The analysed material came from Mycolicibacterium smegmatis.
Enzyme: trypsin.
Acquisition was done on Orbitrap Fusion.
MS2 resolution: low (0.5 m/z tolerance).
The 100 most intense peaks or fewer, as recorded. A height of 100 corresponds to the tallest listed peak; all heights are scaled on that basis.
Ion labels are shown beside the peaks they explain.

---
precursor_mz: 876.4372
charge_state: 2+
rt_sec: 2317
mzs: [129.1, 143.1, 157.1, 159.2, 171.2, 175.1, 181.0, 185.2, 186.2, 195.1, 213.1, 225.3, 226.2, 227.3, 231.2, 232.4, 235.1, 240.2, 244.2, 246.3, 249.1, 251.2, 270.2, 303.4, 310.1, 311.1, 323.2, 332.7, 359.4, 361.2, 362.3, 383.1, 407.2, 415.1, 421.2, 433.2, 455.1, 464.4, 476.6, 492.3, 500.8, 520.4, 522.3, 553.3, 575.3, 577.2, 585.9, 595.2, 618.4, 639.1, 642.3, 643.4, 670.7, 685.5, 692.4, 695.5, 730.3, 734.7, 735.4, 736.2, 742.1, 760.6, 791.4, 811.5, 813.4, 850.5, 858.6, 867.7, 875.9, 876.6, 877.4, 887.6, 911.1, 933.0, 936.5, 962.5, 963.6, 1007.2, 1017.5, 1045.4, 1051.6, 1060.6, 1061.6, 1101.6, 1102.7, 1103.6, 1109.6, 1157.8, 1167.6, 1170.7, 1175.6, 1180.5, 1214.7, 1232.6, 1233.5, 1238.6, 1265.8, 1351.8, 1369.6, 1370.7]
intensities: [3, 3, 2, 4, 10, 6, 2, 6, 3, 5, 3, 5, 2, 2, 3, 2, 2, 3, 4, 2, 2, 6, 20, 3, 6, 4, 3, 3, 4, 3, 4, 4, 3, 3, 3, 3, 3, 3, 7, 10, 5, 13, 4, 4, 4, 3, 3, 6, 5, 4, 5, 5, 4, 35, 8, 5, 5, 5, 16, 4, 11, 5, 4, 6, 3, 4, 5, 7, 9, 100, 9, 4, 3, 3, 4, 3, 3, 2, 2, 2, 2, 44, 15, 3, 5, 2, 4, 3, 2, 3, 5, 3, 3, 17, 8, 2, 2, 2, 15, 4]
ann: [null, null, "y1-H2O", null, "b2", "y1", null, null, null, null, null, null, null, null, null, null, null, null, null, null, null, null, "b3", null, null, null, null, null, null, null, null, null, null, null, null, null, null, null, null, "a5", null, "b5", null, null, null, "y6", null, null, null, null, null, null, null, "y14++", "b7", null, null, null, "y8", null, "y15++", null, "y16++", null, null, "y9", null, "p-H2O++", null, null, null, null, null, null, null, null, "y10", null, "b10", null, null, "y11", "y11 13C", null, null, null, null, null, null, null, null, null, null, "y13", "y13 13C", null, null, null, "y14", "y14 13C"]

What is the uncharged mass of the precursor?
From (m/z − 1.00728) × 2 we get 1750.860 Da.

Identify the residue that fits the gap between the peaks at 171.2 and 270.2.
The observed gap, 99.0, agrees with the residue mass of valine (V), 99.1.

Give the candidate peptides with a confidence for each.
GIVLHGDPIDSASSNGGR
Estimated probability: 99%

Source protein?
Ribonuclease E (rne, A0R152), residues 803 to 820.

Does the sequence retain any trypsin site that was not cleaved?
There are none.

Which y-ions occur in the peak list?
y1, y6, y8, y9, y10, y11, y13, y14, y15 and y16.

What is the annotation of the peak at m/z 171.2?
That's b2 at m/z 171.2, in other words the first 2 residues (GI), charge 1+.